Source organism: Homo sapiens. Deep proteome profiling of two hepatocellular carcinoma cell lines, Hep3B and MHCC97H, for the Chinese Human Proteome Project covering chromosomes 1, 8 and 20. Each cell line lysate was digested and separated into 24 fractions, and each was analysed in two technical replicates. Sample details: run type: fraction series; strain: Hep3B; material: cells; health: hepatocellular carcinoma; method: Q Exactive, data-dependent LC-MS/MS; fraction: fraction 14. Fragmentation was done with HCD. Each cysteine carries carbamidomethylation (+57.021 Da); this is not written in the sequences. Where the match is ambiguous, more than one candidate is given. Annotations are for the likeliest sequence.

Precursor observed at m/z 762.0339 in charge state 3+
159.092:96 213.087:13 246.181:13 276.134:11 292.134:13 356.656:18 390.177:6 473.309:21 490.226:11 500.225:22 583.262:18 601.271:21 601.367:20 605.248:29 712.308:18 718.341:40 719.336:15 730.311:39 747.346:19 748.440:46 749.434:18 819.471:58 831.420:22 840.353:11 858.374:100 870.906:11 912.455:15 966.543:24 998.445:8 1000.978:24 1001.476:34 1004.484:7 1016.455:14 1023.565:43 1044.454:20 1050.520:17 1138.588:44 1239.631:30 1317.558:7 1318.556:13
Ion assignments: {"y2": 246.18, "y4": 473.31, "y5": 601.37, "y6": 748.44, "y7": 819.47, "y8": 966.54, "y9": 1023.57, "y10": 1138.59, "y11": 1239.63, "b5": 500.23, "b6": 601.27, "b7": 730.31, "b8": 858.37, "b9": 1044.45, "b12": 1317.56, "y17-NH3²⁺": 1000.98, "b6-H2O": 583.26, "b6-H2O²⁺": 292.13, "b7-H2O": 712.31, "b7-H2O²⁺": 356.66, "a9": 1016.46, "internal-FQ": 276.13, "internal-FQN": 390.18, "imm. W": 159.09, "y17-NH3²⁺ 13C": 1001.48, "b12 13C": 1318.56}
Best candidate: HGASFTEQWTDGFAFQNLVK via the M+1 peak
ID confidence: 0.90
Modifications: none
Calculated monoisotopic mass: 2282.0756 Da
Intensity explained: 77%
Backbone bonds with an ion: 13 of 19
Observed mass: 2283.080 Da (M+1 peak)